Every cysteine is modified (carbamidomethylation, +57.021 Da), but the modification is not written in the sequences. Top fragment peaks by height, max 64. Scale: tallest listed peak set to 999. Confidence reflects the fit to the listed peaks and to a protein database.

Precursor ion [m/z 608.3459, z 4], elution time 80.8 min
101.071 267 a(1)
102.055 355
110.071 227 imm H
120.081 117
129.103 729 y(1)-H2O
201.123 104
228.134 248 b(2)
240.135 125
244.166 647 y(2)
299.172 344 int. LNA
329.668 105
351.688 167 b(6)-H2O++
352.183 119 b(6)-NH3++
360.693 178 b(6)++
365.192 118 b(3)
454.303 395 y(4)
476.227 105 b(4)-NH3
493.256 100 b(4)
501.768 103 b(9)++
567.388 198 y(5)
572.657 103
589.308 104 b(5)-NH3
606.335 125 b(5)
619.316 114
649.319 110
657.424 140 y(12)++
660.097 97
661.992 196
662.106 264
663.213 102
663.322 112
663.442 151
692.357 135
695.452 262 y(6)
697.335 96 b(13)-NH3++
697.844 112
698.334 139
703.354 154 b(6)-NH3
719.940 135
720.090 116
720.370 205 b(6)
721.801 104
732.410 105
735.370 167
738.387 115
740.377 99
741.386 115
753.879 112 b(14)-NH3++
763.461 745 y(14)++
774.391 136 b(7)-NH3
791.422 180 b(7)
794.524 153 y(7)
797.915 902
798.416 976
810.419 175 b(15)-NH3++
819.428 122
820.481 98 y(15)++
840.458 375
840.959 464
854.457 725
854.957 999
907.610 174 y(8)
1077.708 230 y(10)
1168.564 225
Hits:
* QVHQLNANPDVHGILVQLPLPK, high, 99%
Molecular formula: C110H180N32O30 | Share of listed intensity explained: 46% | Backbone bonds with an ion: 16 of 21 | Precursor neutral mass: 2429.354 Da

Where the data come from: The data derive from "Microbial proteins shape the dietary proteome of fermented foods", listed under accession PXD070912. Metaproteomic survey of 17 fermented foods, each analysed in triplicate, to measure how much microbial protein contributes to the food proteome. This subset holds three tempeh runs. The peptides come from proteins digested with trypsin. The peptide ions were fragmented by HCD; the mass spectrometer was Orbitrap Exploris 480.